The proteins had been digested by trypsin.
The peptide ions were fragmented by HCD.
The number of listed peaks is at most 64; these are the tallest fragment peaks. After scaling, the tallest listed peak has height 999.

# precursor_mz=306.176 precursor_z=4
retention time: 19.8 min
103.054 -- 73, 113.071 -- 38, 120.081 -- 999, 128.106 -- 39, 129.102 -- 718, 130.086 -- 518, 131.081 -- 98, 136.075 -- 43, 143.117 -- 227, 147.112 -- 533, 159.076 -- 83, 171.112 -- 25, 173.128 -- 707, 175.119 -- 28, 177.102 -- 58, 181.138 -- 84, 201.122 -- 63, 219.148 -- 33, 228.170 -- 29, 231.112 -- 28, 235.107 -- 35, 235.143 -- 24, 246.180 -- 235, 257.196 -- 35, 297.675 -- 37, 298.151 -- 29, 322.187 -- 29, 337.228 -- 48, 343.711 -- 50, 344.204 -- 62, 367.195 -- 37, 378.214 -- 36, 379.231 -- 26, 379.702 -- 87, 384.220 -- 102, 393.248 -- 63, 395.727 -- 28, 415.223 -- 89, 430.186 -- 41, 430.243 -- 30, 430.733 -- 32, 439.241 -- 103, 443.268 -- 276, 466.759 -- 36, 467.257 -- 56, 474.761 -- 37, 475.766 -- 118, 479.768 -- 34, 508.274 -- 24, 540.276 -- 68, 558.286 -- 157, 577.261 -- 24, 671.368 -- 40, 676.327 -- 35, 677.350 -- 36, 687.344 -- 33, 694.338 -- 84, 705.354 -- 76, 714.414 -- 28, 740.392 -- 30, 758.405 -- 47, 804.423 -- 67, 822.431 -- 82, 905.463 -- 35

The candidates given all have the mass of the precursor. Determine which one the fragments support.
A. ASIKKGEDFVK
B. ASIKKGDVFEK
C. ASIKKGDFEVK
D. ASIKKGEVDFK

A - ASIKKGEDFVK. A count of matched b and y ions gives 11 for A, 6 for B, 7 for C and 8 for D.

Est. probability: 99%
Peak identities:
147.11  y1
246.18  y2
393.25  y3
508.27  y4
694.34  y6
822.43  y7
475.77  y8^2+
384.22  y10^3+
159.08  b2
714.41  b7
415.22  b8^2+
129.10  y1-H2O
130.09  y1-NH3
228.17  y2-H2O
676.33  y6-H2O
804.42  y7-H2O
466.76  y8-H2O^2+
467.26  y8-NH3^2+
131.08  a2
173.13  SI-CO internal
201.12  SI internal
257.20  KK internal
120.08  imm. F